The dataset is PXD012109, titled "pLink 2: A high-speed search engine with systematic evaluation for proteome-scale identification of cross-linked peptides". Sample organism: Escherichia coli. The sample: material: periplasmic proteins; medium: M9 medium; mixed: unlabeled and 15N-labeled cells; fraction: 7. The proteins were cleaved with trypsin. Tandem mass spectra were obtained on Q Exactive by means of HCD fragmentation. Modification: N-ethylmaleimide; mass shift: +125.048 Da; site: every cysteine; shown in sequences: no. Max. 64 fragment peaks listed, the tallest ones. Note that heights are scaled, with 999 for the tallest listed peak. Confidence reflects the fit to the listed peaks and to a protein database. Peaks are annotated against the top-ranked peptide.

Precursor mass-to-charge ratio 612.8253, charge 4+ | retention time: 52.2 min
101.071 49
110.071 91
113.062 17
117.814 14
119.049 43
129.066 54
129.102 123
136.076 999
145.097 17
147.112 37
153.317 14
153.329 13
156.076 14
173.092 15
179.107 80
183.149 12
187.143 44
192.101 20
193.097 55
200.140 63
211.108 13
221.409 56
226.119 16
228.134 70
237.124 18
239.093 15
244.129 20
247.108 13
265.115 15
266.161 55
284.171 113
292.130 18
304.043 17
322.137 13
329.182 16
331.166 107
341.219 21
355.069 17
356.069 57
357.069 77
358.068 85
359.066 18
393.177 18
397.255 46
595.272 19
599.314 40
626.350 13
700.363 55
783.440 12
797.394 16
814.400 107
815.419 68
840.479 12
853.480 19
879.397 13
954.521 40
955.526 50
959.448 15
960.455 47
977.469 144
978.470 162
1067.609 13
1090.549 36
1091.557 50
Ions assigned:
| m/z | ion |
|---|---|
| 147.112 | y1 +K |
| 284.171 | y2 +H |
| 397.255 | y3 +L |
| 599.314 | y5 +SD |
| 700.363 | y6 +T |
| 814.400 | y7 +N |
| 977.469 | y8 +Y |
| 1090.549 | y9 +L |
| 129.066 | b2 +AG |
| 292.130 | b3 +Y |
| 393.177 | b4 +T |
| 129.102 | y1-18 |
| 266.161 | y2-18 |
| 959.448 | y8-18 |
| 101.071 | a2 |
| 145.097 | int TA-28 |
| 173.092 | int TA |
| 200.140 | int IN-28 |
| 228.134 | int IN |
| 244.129 | int DK |
| 322.137 | int GYT |
| 329.182 | int TIN |
| 341.219 | int INL |
| 110.071 | immonium H |
| 136.076 | immonium Y |
| 978.470 | y8 13C |
ID: AGYTADKPLTINLLYNTSDLHK
Confidence: 99%
Mods: none
Molecular formula: C110H174N28O35
Explained intensity: 66%
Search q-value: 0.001
Protein: Periplasmic oligopeptide-binding protein OppA (oppA, P23843)
Position in protein: 377-398